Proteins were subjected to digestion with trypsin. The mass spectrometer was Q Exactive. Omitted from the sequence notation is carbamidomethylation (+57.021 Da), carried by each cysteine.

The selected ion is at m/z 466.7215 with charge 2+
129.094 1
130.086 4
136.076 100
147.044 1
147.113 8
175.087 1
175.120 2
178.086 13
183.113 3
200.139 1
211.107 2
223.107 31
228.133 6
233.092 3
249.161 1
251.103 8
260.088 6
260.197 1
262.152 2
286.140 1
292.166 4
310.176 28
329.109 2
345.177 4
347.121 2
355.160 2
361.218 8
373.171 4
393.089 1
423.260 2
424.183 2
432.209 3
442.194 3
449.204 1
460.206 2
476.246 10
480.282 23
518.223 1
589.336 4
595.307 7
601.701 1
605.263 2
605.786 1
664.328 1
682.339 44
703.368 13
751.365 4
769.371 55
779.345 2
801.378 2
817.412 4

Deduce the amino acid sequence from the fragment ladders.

At charge 2+, a precursor m/z of 466.7215 gives a neutral mass of 931.428 Da.

y ladder (C-terminus first), start = water + proton (19.018):
y1 147.113: +128.095 = K
y2 310.176: +163.063 = Y
y3 423.260: +113.084 = L/I
y4 480.282: +57.022 = G
y5 595.307: +115.025 = D
y6 682.339: +87.032 = S
y7 769.371: +87.032 = S
MH+ - last y ion: 163.06 = Y

The peptide matched here is YSSDGLYK; its mass is calculated as 931.429 Da. These steps cannot tell L from I.

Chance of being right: 99%
Identified fragments: 130.086 = y1-NH3, 136.076 = imm(Y), 147.113 = y1, 223.107 = a2, 233.092 = b2-H2O, 251.103 = b2, 260.088 = int. SDG, 286.140 = int. DGL, 292.166 = y2-H2O, 310.176 = y2, 347.121 = int. SSDG, 373.171 = int. SDGL, 423.260 = y3, 449.204 = int. DGLY, 480.282 = y4, 595.307 = y5, 664.328 = y6-H2O, 682.339 = y6, 751.365 = y7-H2O, 769.371 = y7
Probably co-isolated: LNNLDVSR, charge 2, m/z 465.75; its peaks: 175.120 = y1, 228.133 = b2, 262.152 = y2, 361.218 = y3, 476.246 = y4, 703.368 = y6, 817.412 = y7